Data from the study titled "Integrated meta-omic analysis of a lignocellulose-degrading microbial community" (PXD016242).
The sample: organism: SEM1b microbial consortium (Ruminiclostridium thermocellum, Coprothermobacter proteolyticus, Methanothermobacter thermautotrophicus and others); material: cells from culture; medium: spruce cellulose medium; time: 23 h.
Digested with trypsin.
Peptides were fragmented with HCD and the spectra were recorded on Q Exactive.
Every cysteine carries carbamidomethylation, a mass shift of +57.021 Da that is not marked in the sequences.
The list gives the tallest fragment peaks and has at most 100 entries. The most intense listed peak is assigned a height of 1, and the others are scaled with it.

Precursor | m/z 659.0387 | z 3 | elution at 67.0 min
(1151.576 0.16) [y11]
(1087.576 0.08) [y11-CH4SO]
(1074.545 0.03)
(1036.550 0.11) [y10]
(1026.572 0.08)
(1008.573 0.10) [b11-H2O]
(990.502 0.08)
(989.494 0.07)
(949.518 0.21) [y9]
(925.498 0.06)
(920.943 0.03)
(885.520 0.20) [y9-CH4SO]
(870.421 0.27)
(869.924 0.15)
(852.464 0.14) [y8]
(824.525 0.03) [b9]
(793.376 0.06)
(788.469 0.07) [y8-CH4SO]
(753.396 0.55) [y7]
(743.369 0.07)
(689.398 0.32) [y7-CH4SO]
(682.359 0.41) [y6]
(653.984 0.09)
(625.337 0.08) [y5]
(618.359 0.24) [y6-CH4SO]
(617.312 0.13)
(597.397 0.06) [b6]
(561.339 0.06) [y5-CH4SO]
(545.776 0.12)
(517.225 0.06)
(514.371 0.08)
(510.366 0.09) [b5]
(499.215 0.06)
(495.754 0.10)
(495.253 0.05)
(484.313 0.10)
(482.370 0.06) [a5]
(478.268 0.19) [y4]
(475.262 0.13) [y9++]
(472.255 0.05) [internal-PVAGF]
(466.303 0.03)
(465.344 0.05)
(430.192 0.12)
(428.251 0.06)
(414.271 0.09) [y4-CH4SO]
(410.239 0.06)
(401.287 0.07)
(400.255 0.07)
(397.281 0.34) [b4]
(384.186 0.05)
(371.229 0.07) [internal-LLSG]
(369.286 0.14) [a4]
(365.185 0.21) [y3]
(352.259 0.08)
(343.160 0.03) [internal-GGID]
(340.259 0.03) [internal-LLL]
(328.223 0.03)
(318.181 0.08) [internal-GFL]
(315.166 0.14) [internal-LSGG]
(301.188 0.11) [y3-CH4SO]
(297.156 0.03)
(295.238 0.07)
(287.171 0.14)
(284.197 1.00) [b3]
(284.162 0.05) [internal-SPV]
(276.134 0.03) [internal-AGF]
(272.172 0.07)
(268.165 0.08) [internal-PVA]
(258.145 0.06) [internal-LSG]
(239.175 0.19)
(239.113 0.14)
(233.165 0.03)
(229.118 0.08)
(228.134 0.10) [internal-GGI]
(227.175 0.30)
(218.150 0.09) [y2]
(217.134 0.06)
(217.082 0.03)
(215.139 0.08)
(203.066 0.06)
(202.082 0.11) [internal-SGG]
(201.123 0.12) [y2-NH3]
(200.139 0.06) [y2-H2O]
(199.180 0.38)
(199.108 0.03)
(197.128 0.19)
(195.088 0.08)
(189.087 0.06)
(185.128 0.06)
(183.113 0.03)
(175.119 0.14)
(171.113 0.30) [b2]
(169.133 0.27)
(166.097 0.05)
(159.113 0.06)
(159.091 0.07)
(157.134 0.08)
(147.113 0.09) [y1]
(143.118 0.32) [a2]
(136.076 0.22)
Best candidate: GLLLLSGGIDSPVAGFLM[+15.9949]AK
Assignment confidence: confident
Mods: oxidation on M18 | Molecular formula: C90H151N21O26S | Explained intensity: 57% | Bond coverage: 16 of 19 | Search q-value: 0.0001 | From protein: Probable tRNA sulfurtransferase (thiI, A0A1H2U0J2) | Residues: 179-198